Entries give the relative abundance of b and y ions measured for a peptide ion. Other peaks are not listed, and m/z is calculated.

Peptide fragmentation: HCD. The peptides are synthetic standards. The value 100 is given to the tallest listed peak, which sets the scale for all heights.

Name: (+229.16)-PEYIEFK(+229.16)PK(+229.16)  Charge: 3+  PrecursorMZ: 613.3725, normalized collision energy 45
327.223 1 b1
376.276 25 y1
415.797 2 y3^2
456.266 46 b2
473.328 100 y2
489.331 7 y4^2
553.852 3 y5^2
610.394 2 y6^2
619.329 40 b3
683.395 3 b7^2
691.926 2 y7^2
732.413 21 b4
830.586 4 y3
861.456 32 b5
977.655 4 y4
1008.524 12 b6
1106.697 5 y5
1219.781 3 y6

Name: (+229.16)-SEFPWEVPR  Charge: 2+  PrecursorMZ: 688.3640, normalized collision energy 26
175.119 15 y1
272.172 34 y2
317.202 14 b1
371.240 83 y3
446.245 48 b2
500.283 4 y4
593.313 51 b3
690.366 6 b4
783.415 35 y6
876.445 17 b5
930.483 41 y7
1005.488 100 b6
1059.526 13 y8
1104.556 67 b7
1201.609 7 b8

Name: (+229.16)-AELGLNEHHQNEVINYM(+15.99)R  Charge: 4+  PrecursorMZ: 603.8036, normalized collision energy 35
175.119 25 y1
243.112 4 y3^2
301.207 10 b1
322.154 5 y2
356.676 3 y5^2
410.886 2 b9^3
430.250 48 b2
453.572 9 b10^3
485.218 18 y3
491.586 43 b11^3
534.601 48 b12^3
543.334 22 b3
547.296 20 b8^2
567.623 4 b13^3
599.261 60 y4
600.355 100 b4
615.825 36 b9^2
679.854 36 b10^2
712.345 52 y5
736.876 45 b11^2
801.397 74 b12^2
811.413 11 y6
827.482 20 b6
850.931 22 b13^2
956.525 30 b7
1093.584 30 b8
1119.544 4 b17^2

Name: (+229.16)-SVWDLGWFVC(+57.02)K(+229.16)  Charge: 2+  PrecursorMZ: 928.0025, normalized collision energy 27
317.202 22 b1
376.276 20 y1
416.271 50 b2
536.306 41 y2
602.350 19 b3
635.375 23 y3
717.377 100 b4
782.443 33 y4
830.461 37 b5
887.482 26 b6
968.523 20 y5
1025.544 43 y6
1073.562 22 b7
1138.628 65 y7
1220.630 13 b8
1253.655 16 y8
1319.699 14 b9
1439.734 21 y9
1479.729 4 b10
1538.803 5 y10

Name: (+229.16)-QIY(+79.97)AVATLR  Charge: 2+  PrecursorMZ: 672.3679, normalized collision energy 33
175.119 100 y1
288.203 15 y2
358.229 52 b1
389.251 32 y3
460.288 18 y4
471.313 21 b2
785.380 31 b4
873.423 13 y7
884.448 35 b5
955.485 42 b6
1056.533 7 b7
1169.617 20 b8